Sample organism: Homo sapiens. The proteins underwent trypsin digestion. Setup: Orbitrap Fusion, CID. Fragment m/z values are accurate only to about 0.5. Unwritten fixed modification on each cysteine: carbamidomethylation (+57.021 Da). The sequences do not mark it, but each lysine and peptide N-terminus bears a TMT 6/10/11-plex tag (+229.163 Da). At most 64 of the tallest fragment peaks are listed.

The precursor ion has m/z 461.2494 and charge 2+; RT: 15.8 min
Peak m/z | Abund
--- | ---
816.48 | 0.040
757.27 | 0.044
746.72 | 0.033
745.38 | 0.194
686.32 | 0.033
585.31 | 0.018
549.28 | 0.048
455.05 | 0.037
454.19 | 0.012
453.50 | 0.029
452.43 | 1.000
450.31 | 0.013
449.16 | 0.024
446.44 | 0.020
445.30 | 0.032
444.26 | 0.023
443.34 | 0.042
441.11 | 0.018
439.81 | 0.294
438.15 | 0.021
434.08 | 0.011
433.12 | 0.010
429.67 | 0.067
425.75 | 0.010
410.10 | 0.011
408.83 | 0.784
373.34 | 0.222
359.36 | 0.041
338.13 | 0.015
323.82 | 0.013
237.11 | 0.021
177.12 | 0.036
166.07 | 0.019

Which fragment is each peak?
177.12 y2
373.34 y4
452.43 p-H2O++
549.28 b3
745.38 b5
816.48 b6

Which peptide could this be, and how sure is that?
TM[Oxidation]APVAS [confident]

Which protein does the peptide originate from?
Replication factor C subunit 2 (RFC2, P35250), residues 348 to 354.

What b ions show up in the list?
b3, b5 and b6.

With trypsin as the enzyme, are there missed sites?
No site was missed.

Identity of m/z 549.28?
The signal at m/z 549.28 corresponds to b3, namely the first 3 residues (TMA), charge 1+.